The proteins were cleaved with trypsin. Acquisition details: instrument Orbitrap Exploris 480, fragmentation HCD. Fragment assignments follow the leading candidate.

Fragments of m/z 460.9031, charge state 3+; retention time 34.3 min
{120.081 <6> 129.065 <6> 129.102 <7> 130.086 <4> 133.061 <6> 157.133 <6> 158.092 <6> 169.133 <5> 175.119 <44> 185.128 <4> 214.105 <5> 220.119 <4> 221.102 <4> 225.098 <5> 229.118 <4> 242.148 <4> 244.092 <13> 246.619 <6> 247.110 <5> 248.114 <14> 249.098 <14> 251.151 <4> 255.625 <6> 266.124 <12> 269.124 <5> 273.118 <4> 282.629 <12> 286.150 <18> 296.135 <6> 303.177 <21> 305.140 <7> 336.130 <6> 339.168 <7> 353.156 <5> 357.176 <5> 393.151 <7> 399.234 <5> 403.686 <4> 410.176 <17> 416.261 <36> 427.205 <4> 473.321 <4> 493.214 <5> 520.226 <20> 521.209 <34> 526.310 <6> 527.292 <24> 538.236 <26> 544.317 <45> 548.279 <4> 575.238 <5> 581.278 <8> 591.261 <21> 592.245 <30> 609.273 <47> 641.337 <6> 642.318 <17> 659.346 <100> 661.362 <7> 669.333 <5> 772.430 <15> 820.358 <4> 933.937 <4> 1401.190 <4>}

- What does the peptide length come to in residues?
  12 amino acid residues.

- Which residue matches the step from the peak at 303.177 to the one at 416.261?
  The match is leucine or isoleucine (L/I): gap 113.084, residue mass 113.084.

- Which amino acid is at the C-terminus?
  Arginine, symbol R.

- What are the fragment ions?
  - y1 +R, 175.119
- y2 +Q, 303.177
- y3 +L, 416.261
- y4 +Q, 544.317
- y5 +D, 659.346
- y6 +L, 772.430
- b2 +QH, 266.124
- b3 +S, 353.156
- b4 +G, 410.176
- b5 +Q, 538.236
- b6 +A, 609.273
- b6^2, 305.140
- y1-NH3, 158.092
- y2-NH3, 286.150
- y3-NH3, 399.234
- y4-H2O, 526.310
- y4-NH3, 527.292
- y5-H2O, 641.337
- y5-NH3, 642.318
- b2-H2O, 248.114
- b2-NH3, 249.098
- b3-NH3, 336.130
- b4-NH3, 393.151
- b5-H2O, 520.226
- b5-NH3, 521.209
- b6-H2O, 591.261
- b6-NH3, 592.245
- b6-H2O^2, 296.135
- b8-NH3, 820.358
- a6, 581.278
- int. AL-CO, 157.133
- int. AL, 185.128
- int. HS, 225.098
- int. LD, 229.118
- int. QL, 242.148
- int. DQ, 244.092
- int. SGQ, 273.118
- int. LDQ, 357.176

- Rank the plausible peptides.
  QHSGQALDQLQR (99%)

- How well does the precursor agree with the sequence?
  Theoretical m/z = 460.9041, thus error = -2.2 ppm.

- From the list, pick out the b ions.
  b2, b3, b4, b5 and b6.

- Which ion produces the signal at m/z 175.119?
  It is y1 at m/z 175.119: the last residue (R), charge 1+.